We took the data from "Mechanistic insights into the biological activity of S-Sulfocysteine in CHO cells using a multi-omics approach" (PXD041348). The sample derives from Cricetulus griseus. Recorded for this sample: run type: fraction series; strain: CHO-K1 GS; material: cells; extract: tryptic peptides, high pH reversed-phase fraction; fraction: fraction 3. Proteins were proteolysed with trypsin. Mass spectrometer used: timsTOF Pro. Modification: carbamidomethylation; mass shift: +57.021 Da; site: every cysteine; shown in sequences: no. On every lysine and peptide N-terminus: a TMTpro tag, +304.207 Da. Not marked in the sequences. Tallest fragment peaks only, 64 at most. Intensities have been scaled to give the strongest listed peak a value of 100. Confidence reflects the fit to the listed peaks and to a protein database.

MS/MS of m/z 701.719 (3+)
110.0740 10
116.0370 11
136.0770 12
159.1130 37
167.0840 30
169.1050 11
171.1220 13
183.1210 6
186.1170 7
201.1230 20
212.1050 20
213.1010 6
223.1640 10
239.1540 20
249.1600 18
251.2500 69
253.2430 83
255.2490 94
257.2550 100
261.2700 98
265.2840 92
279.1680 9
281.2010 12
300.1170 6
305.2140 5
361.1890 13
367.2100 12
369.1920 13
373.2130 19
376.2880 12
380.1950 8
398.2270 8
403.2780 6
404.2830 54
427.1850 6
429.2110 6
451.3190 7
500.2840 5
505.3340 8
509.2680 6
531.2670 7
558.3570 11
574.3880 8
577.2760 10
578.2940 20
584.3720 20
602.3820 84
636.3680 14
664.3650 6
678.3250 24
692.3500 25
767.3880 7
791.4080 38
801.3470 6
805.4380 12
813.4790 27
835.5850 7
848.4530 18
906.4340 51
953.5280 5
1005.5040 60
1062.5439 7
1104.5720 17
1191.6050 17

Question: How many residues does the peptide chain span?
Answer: 16 amino acid residues.

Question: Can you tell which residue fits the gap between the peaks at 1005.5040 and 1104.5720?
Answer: The separation is 99.0680, consistent with valine (V) at residue mass 99.0684.

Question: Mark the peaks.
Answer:
ion	m/z
b3	602.3820
y8	1005.5040
b1	404.2830
y7	906.4340
y6	791.4080
b5	813.4790
y5	678.3250
b3-H2O	584.3720
y9	1104.5720
y10	1191.6050
a1	376.2880
y4	577.2760
a3	574.3880
int. LTCR	531.2670
int. PTPNV	509.2680
tag ion	305.2140

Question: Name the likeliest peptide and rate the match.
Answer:
  VPTPNVSVVDLTCRLE, 0.99